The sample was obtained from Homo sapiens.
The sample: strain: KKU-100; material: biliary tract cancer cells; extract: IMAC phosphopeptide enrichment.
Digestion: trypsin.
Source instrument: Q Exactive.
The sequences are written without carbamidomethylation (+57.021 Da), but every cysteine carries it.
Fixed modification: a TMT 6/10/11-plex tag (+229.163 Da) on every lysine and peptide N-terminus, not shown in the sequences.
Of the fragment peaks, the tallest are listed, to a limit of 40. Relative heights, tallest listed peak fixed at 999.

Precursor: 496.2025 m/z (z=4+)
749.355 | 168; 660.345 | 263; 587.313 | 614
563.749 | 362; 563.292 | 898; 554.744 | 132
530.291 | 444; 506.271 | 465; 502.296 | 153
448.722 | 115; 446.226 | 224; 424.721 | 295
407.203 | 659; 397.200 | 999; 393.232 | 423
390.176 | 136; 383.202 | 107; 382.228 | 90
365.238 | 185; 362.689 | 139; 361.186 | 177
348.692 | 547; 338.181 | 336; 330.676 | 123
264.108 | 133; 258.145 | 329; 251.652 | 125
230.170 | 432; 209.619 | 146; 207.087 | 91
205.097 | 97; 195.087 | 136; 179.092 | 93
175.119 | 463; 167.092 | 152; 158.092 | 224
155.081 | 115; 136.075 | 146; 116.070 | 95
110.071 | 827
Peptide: YHGHS[Phospho]MSDPGVS[Phospho]YR (90%); alternatively YHGHSMS[Phospho]DPGVS[Phospho]YR (10%)
Modifications: phosphorylation on S5 and phosphorylation on S12; Chemical formula: C76[13C]4H119N22[15N]O30P2S; Error: +0.8 ppm; Intensity explained: 73%; Backbone bonds with an ion: 6 of 13; Measured neutral mass: 1980.781 Da; Residues the ladder does not order: S5-S12
Assignments (first sequence): 175.12 -> y1 +R, 338.18 -> y2 +Y, 393.23 -> b1 +Y, 530.29 -> b2 +H, 587.31 -> b3 +G, 362.69 -> b4++ +H, 158.09 -> y1-NH3, 407.20 -> y3-H3PO4, 506.27 -> y4-H3PO4, 563.29 -> y5-H3PO4, 660.35 -> y6-H3PO4, 330.68 -> y6-H3PO4++, 397.20 -> b5-H3PO4++, 563.75 -> b8-H3PO4++, 365.24 -> a1, 502.30 -> a2, 155.08 -> int(PG), 167.09 -> int(HG-CO), 195.09 -> int(HG), 110.07 -> imm H, 136.08 -> imm Y, 230.17 -> whole tag